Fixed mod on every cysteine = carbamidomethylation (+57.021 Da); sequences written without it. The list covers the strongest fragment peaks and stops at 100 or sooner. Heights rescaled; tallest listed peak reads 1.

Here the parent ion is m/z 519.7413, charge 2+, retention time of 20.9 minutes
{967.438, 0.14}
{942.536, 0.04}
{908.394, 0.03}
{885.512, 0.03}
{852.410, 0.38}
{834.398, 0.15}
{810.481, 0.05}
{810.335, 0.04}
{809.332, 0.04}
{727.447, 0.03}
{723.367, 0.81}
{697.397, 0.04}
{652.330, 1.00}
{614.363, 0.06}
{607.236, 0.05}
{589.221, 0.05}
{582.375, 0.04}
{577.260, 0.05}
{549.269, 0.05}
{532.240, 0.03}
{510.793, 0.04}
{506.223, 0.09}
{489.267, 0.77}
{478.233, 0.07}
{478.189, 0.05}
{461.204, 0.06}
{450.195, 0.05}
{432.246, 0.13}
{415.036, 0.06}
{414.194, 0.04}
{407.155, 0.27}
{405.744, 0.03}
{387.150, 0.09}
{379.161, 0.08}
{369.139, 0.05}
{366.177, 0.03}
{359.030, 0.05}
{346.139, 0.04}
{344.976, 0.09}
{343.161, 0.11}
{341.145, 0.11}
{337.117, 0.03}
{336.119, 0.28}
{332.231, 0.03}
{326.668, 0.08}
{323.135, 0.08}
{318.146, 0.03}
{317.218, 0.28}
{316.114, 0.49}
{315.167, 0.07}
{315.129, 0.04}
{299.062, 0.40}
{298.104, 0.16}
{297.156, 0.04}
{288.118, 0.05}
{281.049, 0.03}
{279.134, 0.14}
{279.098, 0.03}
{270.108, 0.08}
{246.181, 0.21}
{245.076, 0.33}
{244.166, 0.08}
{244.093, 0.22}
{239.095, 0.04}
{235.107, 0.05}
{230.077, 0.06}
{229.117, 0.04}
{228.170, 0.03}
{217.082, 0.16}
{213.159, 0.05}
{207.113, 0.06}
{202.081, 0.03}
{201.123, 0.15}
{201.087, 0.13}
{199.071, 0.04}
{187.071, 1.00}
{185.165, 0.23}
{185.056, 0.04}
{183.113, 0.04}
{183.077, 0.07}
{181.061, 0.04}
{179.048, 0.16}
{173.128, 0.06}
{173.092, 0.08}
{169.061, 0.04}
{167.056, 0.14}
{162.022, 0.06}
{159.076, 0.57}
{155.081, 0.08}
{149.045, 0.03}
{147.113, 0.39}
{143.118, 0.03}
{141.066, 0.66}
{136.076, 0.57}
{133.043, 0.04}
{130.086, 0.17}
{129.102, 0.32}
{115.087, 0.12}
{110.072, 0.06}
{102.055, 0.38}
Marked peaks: 187.071 b2, 652.330 y6, 723.367 y7, 489.267 y5, 136.076 imm(Y), 159.076 a2, 316.114 b3, 147.113 y1, 852.410 y8, 102.055 imm(E), 245.076 int DE, 129.102 y1-H2O, 317.218 y3, 336.119 int YGD, 407.155 int AYGD, 244.093 int GDA, 246.181 y2, 130.086 y1-NH3, 217.082 int DE-CO, 298.104 b3-H2O, 834.398 y8-H2O, 967.438 y9, 201.087 int EA, 432.246 y4, 343.161 int GDAV, 387.150 b4, 326.668 y6++, 173.092 int EA-CO, 183.077 int EA-H2O, 207.113 int AY-CO, 589.221 b6-H2O, 369.139 b4-H2O, 288.118 a3, 607.236 b6, 235.107 int AY, 169.061 b2-H2O, 228.170 y2-H2O
Match: ADEAYGDAVK
Probability: 0.99
PTMs: none
Formula: C44H67N11O18
Calculated mass: 1037.4666 Da
Precursor mass error: +1.4 ppm
Share of listed intensity explained: 68%
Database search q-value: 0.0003
Protein: Phosphoglycerate kinase (pgk, A0AAP7NA52)
Precursor neutral mass: 1037.468 Da

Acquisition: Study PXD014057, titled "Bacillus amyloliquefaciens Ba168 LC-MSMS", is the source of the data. Taxonomy: Bacillus amyloliquefaciens. Conditions of this sample: strain: Ba168 (CGMCC 6462); material: culture supernatant proteins; medium: inorganic nitrogen medium (glucose, ammonium sulfate); time: 72 h; extract: ammonium sulfate precipitate, tryptic digest. The digesting enzyme was trypsin. The instrument was Q Exactive.